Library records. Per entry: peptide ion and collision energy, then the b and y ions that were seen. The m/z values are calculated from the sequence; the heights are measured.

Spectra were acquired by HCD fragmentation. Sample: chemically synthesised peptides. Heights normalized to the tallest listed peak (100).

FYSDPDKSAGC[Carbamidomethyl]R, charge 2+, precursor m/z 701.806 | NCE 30
175.119	5	y1
311.139	35	b2
339.671	1	y6(2+)
392.171	4	y3
397.185	1	y7(2+)
398.171	7	b3
445.711	69	y8(2+)
463.208	7	y4
503.225	14	y9(2+)
513.198	17	b4
546.741	52	y10(2+)
550.240	26	y5
628.272	40	y11(2+)
678.335	24	y6
725.278	2	b6
793.362	6	y7
890.415	100	y8
1005.442	13	y9
1011.442	1	b9
1092.474	51	y10
1255.537	3	y11

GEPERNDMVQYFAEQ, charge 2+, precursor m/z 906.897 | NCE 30
147.076	100	y1
187.071	6	b2
276.119	34	y2
347.156	30	y3
465.193	3	b8(2+)
494.225	24	y4
514.727	4	b9(2+)
569.268	5	b5
578.756	31	b10(2+)
657.288	13	y5
660.288	34	b11(2+)
683.311	4	b6
733.822	9	b12(2+)
769.341	5	b13(2+)
785.346	9	y6
798.338	26	b7
813.865	5	y13(2+)
929.378	27	b8
1028.447	62	b9
1156.505	69	b10
1319.568	59	b11
1466.637	40	b12
1537.674	34	b13
1666.717	9	b14

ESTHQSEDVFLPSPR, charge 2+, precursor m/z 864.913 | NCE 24
455.188	17	b4
456.257	100	y4
569.341	35	y5
583.247	32	b5
706.352	38	y12(2+)
716.409	33	y6
756.876	17	y13(2+)
815.477	23	y7
930.504	24	y8
1013.417	15	b9
1146.579	81	y10
1160.485	17	b10
1273.570	65	b11
1274.638	44	y11

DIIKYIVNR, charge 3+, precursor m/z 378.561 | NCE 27
175.119	8	y1
194.619	2	y3(2+)
229.118	13	b2
289.162	30	y2
342.202	6	b3
388.230	70	y3
396.740	36	y6(2+)
453.282	22	y7(2+)
470.297	4	b4
501.314	28	y4
633.361	14	b5
664.378	100	y5
746.445	3	b6
792.473	8	y6

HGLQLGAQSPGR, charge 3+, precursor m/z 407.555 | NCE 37
165.100	15	y3(2+)
175.119	27	y1
195.088	39	b2
208.616	1	y4(2+)
218.619	13	b4(2+)
232.140	13	y2
275.161	4	b5(2+)
303.672	4	b6(2+)
308.172	41	b3
329.193	50	y3
416.225	55	y4
436.230	100	b4
544.284	24	y5
549.314	6	b5
606.336	23	b6
615.321	13	y6
672.342	17	y7
677.373	4	b7

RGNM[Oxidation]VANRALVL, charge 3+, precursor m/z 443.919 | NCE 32
132.102	52	y1
231.170	12	y2
238.108	21	b4(2+)
287.642	3	b5(2+)
328.173	36	b3
458.233	46	b8(2+)
475.208	37	b4
493.751	57	b9(2+)
550.293	100	b10(2+)
571.393	3	y5
574.277	10	b5
599.827	28	b11(2+)
645.314	3	b6
685.436	27	y6
756.473	31	y7
855.541	5	y8

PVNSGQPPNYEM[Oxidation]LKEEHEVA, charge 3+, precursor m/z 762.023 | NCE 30
189.123	5	y2
197.128	36	b2
311.171	23	b3
318.166	2	y3
398.203	11	b4
455.225	13	y4
551.266	1	y9(2+)
583.283	40	b6
680.336	3	b7
713.310	4	y6
802.867	6	y13(2+)
841.405	5	y7
851.393	100	y14(2+)
891.432	4	b9
915.422	4	y15(2+)
943.933	5	y16(2+)
954.489	3	y8
983.952	6	b17(2+)
987.449	4	y17(2+)
1044.471	11	y18(2+)
1094.005	2	y19(2+)
1101.525	2	y9
1230.567	2	y10
1701.779	2	y14

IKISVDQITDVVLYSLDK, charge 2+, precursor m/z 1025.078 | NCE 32
147.113	41	y1
242.186	91	b2
262.140	41	y2
355.270	59	b3
375.224	32	y3
442.302	12	b4
462.256	76	y4
541.371	21	b5
625.319	82	y5
656.398	18	b6
738.403	71	y6
784.456	15	b7
837.472	44	y7
897.540	24	b8
936.540	29	y8
968.536	41	y17(2+)
998.588	15	b9
1051.567	29	y9
1113.615	26	b10
1152.615	100	y10
1212.683	15	b11
1265.699	44	y11
1311.752	21	b12
1393.757	35	y12
1508.784	74	y13
1607.853	32	y14
1694.885	71	y15
1807.969	32	y16

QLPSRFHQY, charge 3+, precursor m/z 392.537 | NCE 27
182.081	20	y1
242.150	2	b2
310.140	8	y2
375.688	2	y5(2+)
419.204	12	y6(2+)
433.735	7	b7(2+)
447.199	2	y3
467.730	100	y7(2+)
497.764	7	b8(2+)
524.272	3	y8(2+)
750.368	1	y5
837.400	5	y6
934.453	2	y7

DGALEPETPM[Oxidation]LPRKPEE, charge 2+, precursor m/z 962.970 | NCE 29
173.056	9	b2
244.093	64	b3
357.177	29	b4
374.156	11	y3
486.219	22	b5
502.251	2	y4
556.792	10	y9(2+)
583.272	1	b6
607.316	11	y10(2+)
658.352	2	y5
712.315	2	b7
720.364	100	y12(2+)
755.405	28	y6
776.395	5	b14(2+)
784.885	10	y13(2+)
813.362	8	b8
841.427	5	y14(2+)
868.489	5	y7
876.945	1	y15(2+)
889.443	2	b16(2+)
905.456	10	y16(2+)
1112.577	33	y9
1170.535	1	b11
1213.625	8	y10
1342.667	3	y11
1439.720	31	y12